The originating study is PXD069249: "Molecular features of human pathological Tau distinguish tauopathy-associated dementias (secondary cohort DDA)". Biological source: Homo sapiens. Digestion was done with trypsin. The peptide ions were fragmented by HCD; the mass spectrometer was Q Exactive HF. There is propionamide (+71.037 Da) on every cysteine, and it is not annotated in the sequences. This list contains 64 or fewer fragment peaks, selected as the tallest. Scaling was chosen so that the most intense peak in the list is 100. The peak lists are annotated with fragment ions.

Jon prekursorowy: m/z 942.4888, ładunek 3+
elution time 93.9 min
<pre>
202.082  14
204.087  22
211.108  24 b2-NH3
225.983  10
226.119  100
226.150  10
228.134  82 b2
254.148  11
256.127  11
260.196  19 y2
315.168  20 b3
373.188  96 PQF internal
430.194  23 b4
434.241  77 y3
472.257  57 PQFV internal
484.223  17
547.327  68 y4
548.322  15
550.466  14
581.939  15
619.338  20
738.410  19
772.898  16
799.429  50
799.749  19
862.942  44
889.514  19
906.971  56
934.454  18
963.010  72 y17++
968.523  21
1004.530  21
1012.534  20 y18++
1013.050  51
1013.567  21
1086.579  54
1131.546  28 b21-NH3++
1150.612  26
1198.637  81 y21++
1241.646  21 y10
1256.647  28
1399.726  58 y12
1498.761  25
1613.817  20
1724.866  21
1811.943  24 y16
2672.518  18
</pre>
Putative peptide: LNSDPQFVLAQNVGTTHDLLDICLK [90%]
Modifications: only the fixed ones | Formula: C124H201N33O40S | Monoisotopic mass: 2824.4429 Da | Precursor error: +0.6 ppm | Explained intensity: 49% | Cleavages seen: 11 of 24 | Protein match: Bleomycin hydrolase (BLMH, Q13867) | Protein positions: 18-42 | Taxon: Homo sapiens | Residues the ladder does not order: L1-N2, P5-F7, A10-V13, G14-T15, T16-D21, L24-K25